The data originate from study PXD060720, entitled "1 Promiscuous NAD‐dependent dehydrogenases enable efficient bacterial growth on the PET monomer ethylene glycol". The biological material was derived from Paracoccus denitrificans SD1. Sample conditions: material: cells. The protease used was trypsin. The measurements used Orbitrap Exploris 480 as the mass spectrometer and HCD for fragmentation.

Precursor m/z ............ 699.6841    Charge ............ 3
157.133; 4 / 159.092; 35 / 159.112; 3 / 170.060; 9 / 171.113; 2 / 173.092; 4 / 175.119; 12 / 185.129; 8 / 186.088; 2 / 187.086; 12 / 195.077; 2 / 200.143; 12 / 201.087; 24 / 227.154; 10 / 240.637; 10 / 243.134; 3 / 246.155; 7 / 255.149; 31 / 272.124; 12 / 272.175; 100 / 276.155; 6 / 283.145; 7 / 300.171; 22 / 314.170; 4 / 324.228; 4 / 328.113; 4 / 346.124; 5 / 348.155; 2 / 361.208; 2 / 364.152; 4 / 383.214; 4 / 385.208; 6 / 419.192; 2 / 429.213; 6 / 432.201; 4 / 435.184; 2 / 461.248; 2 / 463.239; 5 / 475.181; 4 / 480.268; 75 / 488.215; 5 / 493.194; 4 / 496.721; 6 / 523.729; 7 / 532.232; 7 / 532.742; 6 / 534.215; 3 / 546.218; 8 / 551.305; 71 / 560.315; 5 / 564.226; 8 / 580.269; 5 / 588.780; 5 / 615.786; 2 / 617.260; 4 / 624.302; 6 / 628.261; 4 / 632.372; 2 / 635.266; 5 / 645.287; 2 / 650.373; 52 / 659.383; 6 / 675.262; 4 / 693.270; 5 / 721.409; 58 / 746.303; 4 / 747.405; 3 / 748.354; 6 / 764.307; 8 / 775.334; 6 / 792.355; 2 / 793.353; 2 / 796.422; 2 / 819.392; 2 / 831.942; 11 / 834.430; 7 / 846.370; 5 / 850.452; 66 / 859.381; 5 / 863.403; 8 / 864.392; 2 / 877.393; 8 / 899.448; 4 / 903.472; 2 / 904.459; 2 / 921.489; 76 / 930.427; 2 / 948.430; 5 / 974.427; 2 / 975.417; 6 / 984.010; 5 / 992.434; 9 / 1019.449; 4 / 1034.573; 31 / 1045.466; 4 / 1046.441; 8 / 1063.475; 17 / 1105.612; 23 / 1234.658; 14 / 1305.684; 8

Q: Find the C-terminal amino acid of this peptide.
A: Arginine, i.e. R.

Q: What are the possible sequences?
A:
1. WIETDFAEALAEAVAPHAR [confident]

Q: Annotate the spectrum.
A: y1 = 175.119, y2 = 246.155, y3 = 383.214, y4 = 480.268, y4++ = 240.637, y5 = 551.305, y5++ = 276.155, y6 = 650.373, y7 = 721.409, y7++ = 361.208, y8 = 850.452, y9 = 921.489, y9++ = 461.248, y10 = 1034.573, y11 = 1105.612, y12 = 1234.658, y13 = 1305.684, y17++ = 899.448, b2 = 300.171, b3 = 429.213, b5 = 645.287, b6 = 792.355, b8 = 992.434, b9 = 1063.475, y4-NH3 = 463.239, y9-H2O = 903.472, y9-NH3 = 904.459, b8-H2O = 974.427, b9-H2O = 1045.466, a2 = 272.175, AL-CO internal = 157.133, AV internal = 171.113, AE-CO internal = 173.092, AL internal = 185.129, AE internal = 201.087, IE internal = 243.134, AEA internal = 272.124, EAL internal = 314.170, ETD-H2O internal = 328.113, ETD internal = 346.124, FAE internal = 348.155, TDF internal = 364.152, AEAL internal = 385.208, FAEA internal = 419.192, TDFA internal = 435.184, ETDF internal = 493.194, imm W = 159.092

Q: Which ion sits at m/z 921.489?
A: The ion at m/z 921.489 is y9, corresponding to the last 9 residues (AEAVAPHAR), charge 1+.

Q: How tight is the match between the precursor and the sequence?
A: Since the calculated m/z is 699.6848, the error works out to -1.1 ppm.

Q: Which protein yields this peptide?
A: Biotin carboxyl carrier protein / biotin carboxylase (Pden_0323, A1AYU3), residues 453 to 471.